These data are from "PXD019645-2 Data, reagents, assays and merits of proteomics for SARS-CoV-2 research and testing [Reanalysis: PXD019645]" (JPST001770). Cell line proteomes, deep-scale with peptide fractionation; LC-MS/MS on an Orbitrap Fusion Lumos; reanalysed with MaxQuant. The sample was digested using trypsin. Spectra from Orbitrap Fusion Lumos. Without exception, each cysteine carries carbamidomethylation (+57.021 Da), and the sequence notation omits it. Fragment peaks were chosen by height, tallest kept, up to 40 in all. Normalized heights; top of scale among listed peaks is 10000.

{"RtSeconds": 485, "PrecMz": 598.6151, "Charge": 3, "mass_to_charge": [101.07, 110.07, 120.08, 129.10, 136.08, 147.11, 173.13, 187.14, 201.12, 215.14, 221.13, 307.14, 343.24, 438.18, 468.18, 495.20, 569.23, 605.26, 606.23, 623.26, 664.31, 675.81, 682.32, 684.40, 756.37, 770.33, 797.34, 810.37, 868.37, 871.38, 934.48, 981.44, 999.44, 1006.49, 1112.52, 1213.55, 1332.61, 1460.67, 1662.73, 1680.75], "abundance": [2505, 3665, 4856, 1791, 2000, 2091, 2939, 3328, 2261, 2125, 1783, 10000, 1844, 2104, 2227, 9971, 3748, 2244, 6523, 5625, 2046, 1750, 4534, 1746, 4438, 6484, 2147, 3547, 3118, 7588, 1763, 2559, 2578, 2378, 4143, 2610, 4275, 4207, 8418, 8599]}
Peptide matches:
1. ISDQHTLQTFQGMCK, probability 99%
Theoretical neutral mass: 1792.8236 Da
Error: -0.1 ppm
Matched intensity: 80%
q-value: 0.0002
Residues whose order the peaks leave open: D3-Q4
Identified fragments:
- 307.14: y2
- 495.20: y4
- 1680.75: y14
- 1662.73: y14-18
- 871.38: y7
- 606.23: y5-17
- 770.33: y6
- 623.26: y5
- 120.08: imm. F
- 682.32: b6
- 1332.61: y11-18
- 1460.67: y12-18
- 1112.52: y9
- 110.07: imm. H
- 187.14: internal TL-28
- 173.13: a2
- 1213.55: y10
- 999.44: y8
- 101.07: imm. Q
- 1006.49: b9-18
- 201.12: b2
- 468.18: internal SDQH
- 215.14: internal TL
- 438.18: y3
- 147.11: y1
- 664.31: b6-18
- 129.10: y1-18
- 675.81: y11(2+)